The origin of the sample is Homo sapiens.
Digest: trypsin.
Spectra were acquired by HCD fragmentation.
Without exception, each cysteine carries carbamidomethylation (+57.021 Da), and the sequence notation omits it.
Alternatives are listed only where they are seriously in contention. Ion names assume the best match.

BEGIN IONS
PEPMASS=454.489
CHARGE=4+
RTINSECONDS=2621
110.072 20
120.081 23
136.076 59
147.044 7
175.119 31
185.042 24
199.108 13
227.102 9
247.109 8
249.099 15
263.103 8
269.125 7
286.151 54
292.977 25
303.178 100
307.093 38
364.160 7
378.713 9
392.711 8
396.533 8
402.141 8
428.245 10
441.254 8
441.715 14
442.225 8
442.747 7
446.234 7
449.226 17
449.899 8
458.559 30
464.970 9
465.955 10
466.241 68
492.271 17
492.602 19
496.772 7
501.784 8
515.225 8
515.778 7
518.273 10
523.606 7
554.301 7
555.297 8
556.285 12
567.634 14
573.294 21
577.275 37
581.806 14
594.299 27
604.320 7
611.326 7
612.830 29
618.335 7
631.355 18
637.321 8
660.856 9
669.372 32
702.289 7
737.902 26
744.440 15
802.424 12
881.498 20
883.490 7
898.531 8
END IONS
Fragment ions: 175.119: y1 +R; 303.178: y2 +Q; 466.241: y3 +Y; 594.299: y4 +Q; 556.285: y8++; 612.830: y9++ +I; 669.372: y10++ +L; 737.902: y11++ +H; 492.271: y11+++; 802.424: y12++ +E; 567.634: y13+++ +P; 611.326: b10++; 286.151: y2-NH3; 577.275: y4-NH3; 604.320: y9-NH3++; 660.856: y10-NH3++; 199.108: internal-PE-CO; 227.102: internal-PE; 263.103: internal-FD; 364.160: internal-PEH; 518.273: internal-RVFD; 110.072: imm. H; 120.081: imm. F; 136.076: imm. Y; 492.602: y11+++ isotope
Plausible peptides: {"NPEHLIRVFDQYQR": "99%"}
Molecular formula: C81H123N25O23
Theoretical neutral mass: 1813.9224 Da
Intensity explained: 59%
Protein: Annexin A9 (ANXA9, O76027)
Taxon: Homo sapiens